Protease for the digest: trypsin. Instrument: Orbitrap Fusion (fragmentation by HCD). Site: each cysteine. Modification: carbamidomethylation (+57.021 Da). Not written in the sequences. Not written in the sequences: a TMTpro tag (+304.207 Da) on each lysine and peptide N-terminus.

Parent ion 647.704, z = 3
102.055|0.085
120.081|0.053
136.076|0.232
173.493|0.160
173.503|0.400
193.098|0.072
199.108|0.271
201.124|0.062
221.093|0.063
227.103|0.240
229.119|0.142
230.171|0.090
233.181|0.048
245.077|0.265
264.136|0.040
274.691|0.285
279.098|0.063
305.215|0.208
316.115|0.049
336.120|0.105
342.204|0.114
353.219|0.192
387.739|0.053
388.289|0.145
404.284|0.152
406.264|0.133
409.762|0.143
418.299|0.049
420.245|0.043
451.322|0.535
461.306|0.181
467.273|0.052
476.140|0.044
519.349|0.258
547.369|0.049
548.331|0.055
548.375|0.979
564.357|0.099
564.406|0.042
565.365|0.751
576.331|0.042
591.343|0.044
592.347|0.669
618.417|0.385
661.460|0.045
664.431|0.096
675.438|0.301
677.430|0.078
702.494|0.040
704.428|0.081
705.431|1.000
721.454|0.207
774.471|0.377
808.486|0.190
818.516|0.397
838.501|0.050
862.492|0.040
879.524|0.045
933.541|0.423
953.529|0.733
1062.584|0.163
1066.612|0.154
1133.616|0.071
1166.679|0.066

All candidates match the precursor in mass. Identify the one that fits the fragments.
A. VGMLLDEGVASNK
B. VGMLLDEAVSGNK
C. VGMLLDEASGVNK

Best fit: C
The number of matched b and y ions is 10 for A, 12 for B and 14 for C.

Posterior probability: 0.99
Peaks accounted for:
immonium E 102.055
LD-CO internal 201.124
LD internal 229.119
DE internal 245.077
intact tag 305.215
DEA internal 316.115
LLD internal 342.204
b1 404.284
y1 451.322
b2 461.306
a3 564.357
y2 565.365
b3 592.347
y3 664.431
y4-NH3 704.428
b4 705.431
y4 721.454
y5 808.486
b5 818.516
y6-NH3 862.492
y6 879.524
b6 933.541
b7 1062.584
b8 1133.616